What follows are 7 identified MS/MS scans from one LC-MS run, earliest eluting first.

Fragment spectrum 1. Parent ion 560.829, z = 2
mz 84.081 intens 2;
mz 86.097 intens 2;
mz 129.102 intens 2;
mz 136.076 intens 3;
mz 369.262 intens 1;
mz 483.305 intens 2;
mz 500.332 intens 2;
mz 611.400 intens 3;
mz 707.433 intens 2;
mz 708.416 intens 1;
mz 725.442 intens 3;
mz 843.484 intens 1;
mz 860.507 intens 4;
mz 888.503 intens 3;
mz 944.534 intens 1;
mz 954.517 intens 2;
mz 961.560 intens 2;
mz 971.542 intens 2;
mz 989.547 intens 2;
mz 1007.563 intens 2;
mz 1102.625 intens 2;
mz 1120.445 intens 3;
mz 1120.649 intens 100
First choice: RVLNKNYTL
Posterior probability: 0.99
Theoretical neutral mass: 1119.6400 Da; Intensity explained: 90%; Precursor neutral mass: 1119.643 Da; Order taken from the database: R1-L3
What each peak is: 84.081 -> imm(K-NH3), 86.097 -> imm(L/I), 136.076 -> imm(Y), 369.262 -> b3, 483.305 -> b4, 611.400 -> b5, 707.433 -> b6-H2O, 708.416 -> b6-NH3, 725.442 -> b6, 860.507 -> a7, 888.503 -> b7, 961.560 -> a8, 971.542 -> b8-H2O, 989.547 -> b8, 1120.649 -> p

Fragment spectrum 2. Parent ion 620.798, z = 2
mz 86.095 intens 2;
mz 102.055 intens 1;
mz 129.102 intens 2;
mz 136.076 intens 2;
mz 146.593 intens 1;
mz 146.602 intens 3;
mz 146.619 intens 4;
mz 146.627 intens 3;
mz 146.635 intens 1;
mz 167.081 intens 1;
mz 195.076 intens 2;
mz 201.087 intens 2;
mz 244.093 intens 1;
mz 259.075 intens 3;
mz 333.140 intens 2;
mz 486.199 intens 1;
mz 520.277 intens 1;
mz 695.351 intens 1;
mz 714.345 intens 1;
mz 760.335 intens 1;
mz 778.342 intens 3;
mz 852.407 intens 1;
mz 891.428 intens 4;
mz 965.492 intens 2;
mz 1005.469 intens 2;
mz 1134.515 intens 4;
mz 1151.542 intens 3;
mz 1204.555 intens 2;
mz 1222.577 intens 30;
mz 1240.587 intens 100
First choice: QM[+15.9949]IDKYINEA
Posterior probability: 0.90
Theoretical neutral mass: 1239.5805 Da; Intensity explained: 70%; Precursor neutral mass: 1239.581 Da; Order taken from the database: Q1-M2, D4-I7, N8-E9
What each peak is: 86.095 -> imm(L/I), 102.055 -> imm(E), 136.076 -> imm(Y), 201.087 -> y2-H2O, 259.075 -> b2-NH3, 333.140 -> y3, 486.199 -> b4-H2O, 778.342 -> b6-NH3, 852.407 -> y7, 891.428 -> b7-NH3, 965.492 -> y8, 1005.469 -> b8-NH3, 1134.515 -> b9-NH3, 1151.542 -> b9, 1240.587 -> p

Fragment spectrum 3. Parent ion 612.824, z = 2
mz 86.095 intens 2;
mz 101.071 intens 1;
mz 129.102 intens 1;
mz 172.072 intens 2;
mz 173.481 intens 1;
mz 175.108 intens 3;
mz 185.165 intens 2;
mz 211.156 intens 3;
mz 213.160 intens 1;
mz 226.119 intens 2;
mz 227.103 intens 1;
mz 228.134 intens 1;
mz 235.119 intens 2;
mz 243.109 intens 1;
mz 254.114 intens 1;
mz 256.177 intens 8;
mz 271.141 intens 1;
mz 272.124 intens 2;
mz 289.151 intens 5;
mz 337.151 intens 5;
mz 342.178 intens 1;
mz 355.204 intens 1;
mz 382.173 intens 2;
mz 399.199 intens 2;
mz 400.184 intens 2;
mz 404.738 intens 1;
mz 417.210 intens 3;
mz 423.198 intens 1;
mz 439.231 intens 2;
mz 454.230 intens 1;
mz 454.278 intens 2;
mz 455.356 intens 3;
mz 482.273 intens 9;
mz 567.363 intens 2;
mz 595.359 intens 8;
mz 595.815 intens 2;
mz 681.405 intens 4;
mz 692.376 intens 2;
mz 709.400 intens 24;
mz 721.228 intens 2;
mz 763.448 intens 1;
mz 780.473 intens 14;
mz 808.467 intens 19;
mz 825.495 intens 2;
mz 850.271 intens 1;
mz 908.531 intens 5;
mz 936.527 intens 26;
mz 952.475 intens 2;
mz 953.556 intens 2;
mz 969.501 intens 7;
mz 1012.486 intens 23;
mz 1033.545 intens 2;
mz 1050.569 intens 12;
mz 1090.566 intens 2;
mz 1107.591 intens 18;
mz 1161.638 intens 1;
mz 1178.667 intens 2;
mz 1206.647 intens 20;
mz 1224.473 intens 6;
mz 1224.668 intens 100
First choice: VLPNQSFPHSV
Posterior probability: 0.90
Theoretical neutral mass: 1223.6299 Da; Intensity explained: 9%; Precursor neutral mass: 1223.633 Da; Order taken from the database: V1-L2, P3-F7, H9-V11
What each peak is: 86.095 -> imm(L/I), 101.071 -> imm(Q), 185.165 -> a2, 213.160 -> b2, 342.178 -> y3, 439.231 -> y4, 1012.486 -> y9
Another precursor seems to contribute: RVPELNVQNGV, 2+, precursor 612.84. Ions: 175.108 -> y2, 256.177 -> b2, 289.151 -> y3, 417.210 -> y4, 482.273 -> b4, 595.359 -> b5, 709.400 -> b6, 808.467 -> b7, 936.527 -> b8, 969.501 -> y9, 1050.569 -> b9, 1107.591 -> b10

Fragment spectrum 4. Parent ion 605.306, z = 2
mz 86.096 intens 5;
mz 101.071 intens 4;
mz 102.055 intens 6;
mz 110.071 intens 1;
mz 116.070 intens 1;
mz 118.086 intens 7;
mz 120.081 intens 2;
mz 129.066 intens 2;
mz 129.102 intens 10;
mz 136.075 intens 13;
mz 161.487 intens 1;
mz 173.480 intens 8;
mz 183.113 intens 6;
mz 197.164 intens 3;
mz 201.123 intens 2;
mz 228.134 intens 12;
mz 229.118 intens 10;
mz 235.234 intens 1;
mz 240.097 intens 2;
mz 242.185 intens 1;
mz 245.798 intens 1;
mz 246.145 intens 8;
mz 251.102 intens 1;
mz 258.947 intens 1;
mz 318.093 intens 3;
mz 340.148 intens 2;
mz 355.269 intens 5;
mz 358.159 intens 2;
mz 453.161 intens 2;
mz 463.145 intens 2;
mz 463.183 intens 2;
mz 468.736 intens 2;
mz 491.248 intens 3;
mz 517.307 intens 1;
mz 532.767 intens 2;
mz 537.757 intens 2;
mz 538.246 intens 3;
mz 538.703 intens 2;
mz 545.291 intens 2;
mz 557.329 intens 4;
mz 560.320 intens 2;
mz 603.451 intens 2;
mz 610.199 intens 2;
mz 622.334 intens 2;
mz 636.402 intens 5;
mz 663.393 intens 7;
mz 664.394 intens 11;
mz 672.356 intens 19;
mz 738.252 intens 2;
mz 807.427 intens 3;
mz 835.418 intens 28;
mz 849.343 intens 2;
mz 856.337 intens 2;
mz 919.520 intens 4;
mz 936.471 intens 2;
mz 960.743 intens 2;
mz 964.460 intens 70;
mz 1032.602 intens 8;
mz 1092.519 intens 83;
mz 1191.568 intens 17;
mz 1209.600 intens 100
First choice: KLLSDDYEQV
Posterior probability: 0.99
Theoretical neutral mass: 1208.5925 Da; Intensity explained: 76%; Precursor neutral mass: 1208.597 Da; Order taken from the database: K1-L2, S4-D5
What each peak is: 86.096 -> imm(L/I), 101.071 -> imm(Q), 102.055 -> imm(E), 118.086 -> y1, 136.075 -> imm(Y), 183.113 -> int LS-H2O, 201.123 -> int LS, 228.134 -> y2-H2O, 229.118 -> y2-NH3, 242.185 -> b2, 246.145 -> y2, 318.093 -> int SDD, 355.269 -> b3, 358.159 -> y3-NH3, 537.757 -> b9-H2O++, 538.246 -> y4, 557.329 -> b5, 672.356 -> b6, 807.427 -> a7, 835.418 -> b7, 936.471 -> a8, 964.460 -> b8, 1092.519 -> b9, 1209.600 -> p

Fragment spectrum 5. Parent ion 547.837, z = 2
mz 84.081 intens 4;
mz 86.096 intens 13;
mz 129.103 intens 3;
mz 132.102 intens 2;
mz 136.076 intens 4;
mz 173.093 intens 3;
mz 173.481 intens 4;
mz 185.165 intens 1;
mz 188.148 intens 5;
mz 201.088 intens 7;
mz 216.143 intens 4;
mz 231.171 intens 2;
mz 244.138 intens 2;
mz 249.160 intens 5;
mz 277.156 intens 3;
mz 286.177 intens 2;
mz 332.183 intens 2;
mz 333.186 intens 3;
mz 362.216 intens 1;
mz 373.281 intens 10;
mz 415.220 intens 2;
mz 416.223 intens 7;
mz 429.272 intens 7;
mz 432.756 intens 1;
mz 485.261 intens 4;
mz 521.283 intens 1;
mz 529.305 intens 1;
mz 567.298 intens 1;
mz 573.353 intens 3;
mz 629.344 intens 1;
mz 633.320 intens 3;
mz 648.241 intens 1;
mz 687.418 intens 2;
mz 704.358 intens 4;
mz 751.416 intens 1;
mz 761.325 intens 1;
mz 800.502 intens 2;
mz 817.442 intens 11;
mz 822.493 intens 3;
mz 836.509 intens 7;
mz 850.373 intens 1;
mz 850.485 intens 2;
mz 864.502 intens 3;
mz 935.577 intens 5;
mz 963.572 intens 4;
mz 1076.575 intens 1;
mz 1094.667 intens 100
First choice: KM[+15.9949]YKAIIVI
Posterior probability: 0.90
Theoretical neutral mass: 1093.6569 Da; Intensity explained: 58%; Precursor neutral mass: 1093.659 Da; Order taken from the database: K1-K4, A5-I6
What each peak is: 84.081 -> imm(K-NH3), 86.096 -> imm(L/I), 132.102 -> y1, 136.076 -> imm(Y), 231.171 -> y2, 432.756 -> b7++, 567.298 -> b4, 687.418 -> b6-CH4SO, 751.416 -> b6, 800.502 -> b7-CH4SO, 836.509 -> a7, 864.502 -> b7, 935.577 -> a8, 963.572 -> b8, 1094.667 -> p

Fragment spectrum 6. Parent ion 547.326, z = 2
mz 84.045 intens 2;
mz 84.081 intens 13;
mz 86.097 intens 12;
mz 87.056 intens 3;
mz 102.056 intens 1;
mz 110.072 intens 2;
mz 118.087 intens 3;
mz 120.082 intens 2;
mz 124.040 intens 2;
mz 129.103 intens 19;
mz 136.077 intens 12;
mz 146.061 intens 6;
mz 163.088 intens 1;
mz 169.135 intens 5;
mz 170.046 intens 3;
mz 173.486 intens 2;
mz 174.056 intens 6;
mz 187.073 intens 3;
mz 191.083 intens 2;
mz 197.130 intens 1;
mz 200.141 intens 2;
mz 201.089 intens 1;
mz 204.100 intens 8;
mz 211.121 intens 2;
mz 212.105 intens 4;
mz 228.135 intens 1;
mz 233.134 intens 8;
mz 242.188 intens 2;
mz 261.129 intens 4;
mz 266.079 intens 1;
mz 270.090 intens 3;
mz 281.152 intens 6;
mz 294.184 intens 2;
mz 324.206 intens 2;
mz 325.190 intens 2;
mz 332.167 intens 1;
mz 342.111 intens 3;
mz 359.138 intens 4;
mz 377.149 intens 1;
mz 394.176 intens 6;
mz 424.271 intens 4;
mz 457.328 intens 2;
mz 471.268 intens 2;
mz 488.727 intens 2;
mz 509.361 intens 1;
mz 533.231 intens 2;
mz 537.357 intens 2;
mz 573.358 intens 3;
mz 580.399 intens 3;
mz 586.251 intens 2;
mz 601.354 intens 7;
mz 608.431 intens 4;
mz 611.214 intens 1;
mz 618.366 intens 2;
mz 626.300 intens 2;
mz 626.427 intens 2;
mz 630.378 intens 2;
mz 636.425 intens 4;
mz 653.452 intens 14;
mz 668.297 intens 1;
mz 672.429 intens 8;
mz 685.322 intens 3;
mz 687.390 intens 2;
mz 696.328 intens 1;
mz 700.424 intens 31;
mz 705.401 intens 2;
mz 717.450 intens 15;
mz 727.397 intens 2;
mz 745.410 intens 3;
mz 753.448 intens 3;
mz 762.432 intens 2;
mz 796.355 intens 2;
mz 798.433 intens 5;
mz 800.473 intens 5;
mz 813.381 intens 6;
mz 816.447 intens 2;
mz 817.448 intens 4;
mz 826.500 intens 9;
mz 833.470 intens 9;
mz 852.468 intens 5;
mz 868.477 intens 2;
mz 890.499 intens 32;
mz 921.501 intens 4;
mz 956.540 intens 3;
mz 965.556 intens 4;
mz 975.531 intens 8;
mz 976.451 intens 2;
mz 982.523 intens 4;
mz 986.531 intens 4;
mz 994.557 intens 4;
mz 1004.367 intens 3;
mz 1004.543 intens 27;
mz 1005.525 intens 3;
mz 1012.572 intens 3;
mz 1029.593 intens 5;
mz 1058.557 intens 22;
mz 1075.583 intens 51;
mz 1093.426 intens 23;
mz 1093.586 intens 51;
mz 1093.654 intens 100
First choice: KLFSPNIKF
Posterior probability: 0.90
Theoretical neutral mass: 1092.6332 Da; Intensity explained: 22%; Precursor neutral mass: 1092.637 Da; Order taken from the database: P5-N6, K8-F9
What each peak is: 84.081 -> imm(K-NH3), 86.097 -> imm(L/I), 87.056 -> imm(N), 120.082 -> imm(F), 242.188 -> b2, 294.184 -> y2, 618.366 -> y5, 687.390 -> b6, 705.401 -> y6, 800.473 -> b7, 852.468 -> y7, 965.556 -> y8, 1093.654 -> p
Another precursor seems to contribute: NLEDNVQYV, 2+, precursor 547.26. Ions: 118.087 -> y1, 228.135 -> b2, 281.152 -> y2, 586.251 -> b5, 685.322 -> b6, 813.381 -> b7, 976.451 -> b8

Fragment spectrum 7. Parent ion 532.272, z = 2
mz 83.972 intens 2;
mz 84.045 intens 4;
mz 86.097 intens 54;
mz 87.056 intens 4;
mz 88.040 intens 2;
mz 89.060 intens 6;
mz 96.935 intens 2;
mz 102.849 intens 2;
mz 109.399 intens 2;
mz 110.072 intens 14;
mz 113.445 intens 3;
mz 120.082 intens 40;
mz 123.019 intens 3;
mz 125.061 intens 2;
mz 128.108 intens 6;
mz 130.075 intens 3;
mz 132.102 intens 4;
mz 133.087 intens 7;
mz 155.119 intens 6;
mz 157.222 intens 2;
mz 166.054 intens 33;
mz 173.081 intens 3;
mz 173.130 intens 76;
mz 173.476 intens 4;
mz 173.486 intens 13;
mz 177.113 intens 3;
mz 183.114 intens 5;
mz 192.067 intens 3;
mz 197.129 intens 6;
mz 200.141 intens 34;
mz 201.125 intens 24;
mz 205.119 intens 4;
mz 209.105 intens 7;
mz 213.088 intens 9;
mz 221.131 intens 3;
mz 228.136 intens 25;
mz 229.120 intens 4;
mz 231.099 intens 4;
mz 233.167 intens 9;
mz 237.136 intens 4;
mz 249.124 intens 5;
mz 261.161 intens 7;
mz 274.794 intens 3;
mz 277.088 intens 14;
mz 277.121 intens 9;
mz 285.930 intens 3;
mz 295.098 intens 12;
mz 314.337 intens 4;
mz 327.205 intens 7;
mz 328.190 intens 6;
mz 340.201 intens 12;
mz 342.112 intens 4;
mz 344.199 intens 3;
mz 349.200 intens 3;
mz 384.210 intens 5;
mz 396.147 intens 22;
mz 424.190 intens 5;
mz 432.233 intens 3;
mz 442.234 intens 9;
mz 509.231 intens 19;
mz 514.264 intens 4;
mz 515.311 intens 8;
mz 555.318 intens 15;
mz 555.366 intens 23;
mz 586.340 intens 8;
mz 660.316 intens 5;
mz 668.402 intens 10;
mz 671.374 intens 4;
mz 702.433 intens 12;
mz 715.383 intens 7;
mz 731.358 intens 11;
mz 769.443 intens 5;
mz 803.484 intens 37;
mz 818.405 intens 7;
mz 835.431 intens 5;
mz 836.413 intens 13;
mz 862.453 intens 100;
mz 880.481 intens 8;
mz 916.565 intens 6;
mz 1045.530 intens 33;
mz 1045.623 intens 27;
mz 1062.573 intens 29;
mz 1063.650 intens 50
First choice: NLVDILTEM[+15.9949]
Posterior probability: 0.99
Theoretical neutral mass: 1062.5267 Da; Intensity explained: 30%; Precursor neutral mass: 1062.529 Da; Order taken from the database: N1-L2
What each peak is: 84.045 -> imm(E-H2O), 86.097 -> imm(L/I), 87.056 -> a1, 88.040 -> imm(D), 166.054 -> y1, 200.141 -> a2, 228.136 -> b2, 231.099 -> y2-CH4SO, 277.088 -> y2-H2O, 295.098 -> y2, 327.205 -> b3, 328.190 -> int LVD, 396.147 -> y3, 442.234 -> b4, 509.231 -> y4, 555.318 -> b5, 668.402 -> b6, 818.405 -> y7-H2O, 836.413 -> y7, 880.481 -> b8-H2O
Another precursor seems to contribute: SIFEFVHAL, 2+, precursor 531.79. Ions: 132.102 -> y1, 201.125 -> b2, 340.201 -> y3, 586.340 -> y5, 715.383 -> y6, 862.453 -> y7

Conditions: Derived from Homo sapiens. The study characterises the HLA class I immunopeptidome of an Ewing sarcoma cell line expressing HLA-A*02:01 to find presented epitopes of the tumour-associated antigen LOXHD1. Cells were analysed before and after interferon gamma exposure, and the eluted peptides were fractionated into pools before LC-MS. Conditions of this sample: run type: fraction series; strain: SK-N-MC expressing HLA-A*02:01; material: cells; health: Ewing sarcoma; treatment: untreated; extract: HLA class I peptides (bb7.2 immunoprecipitation); fraction: 7. Digestion protocol: none (no protease). Note that the instrument was Orbitrap Fusion.